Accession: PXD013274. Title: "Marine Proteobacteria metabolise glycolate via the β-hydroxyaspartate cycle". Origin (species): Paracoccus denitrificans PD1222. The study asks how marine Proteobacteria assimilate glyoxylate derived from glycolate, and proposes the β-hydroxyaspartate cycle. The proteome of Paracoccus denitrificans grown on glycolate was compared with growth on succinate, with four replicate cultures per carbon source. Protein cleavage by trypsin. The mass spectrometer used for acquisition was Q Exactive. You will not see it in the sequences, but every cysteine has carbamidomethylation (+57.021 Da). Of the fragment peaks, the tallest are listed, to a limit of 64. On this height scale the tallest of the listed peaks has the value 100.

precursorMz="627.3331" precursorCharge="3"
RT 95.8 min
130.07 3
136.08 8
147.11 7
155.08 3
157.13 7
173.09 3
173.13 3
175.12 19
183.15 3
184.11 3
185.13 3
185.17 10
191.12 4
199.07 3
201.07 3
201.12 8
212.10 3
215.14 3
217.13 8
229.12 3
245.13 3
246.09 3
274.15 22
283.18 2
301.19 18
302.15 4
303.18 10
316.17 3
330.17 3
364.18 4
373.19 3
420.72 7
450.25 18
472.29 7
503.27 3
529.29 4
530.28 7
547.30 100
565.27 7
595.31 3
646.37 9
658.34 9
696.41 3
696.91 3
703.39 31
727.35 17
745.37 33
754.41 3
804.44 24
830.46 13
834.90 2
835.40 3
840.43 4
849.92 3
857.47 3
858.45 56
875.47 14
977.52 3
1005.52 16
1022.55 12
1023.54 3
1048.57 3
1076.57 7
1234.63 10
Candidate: RQMIESIFATGVPFAGR
Estimated confidence: 99%
Could also be: none close
Mods: none; Molecular formula: C84H134N24O23S; Theoretical neutral mass: 1878.9774 Da; Precursor mass error: +0.0 ppm; Bond coverage: 12 of 16; Order taken from the database: R1-I4, A15-G16
Peak labels:
  547.30 y5
  858.45 b7
  745.37 b6
  703.39 y7
  804.44 y8
  274.15 y5²⁺
  175.12 y1
  450.25 y4
  727.35 b6-H2O
  1005.52 b8
  875.47 y9
  830.46 a7
  1022.55 y10
  303.18 y3
  1234.63 b11
  646.37 y6
  658.34 b5
  217.13 int PF-CO
  201.12 int SI
  1076.57 b9
  530.28 y5-NH3
  420.72 b7-H2O²⁺
  364.18 b6-H2O²⁺
  529.29 b4
  977.52 a8
  245.13 int PF
  503.27 b8²⁺
  373.19 b6²⁺
  173.13 int SI-CO
  857.47 y9-H2O
  155.08 int AT-H2O
  316.17 int PFA
  330.17 int IES
  173.09 int AT
  1048.57 a9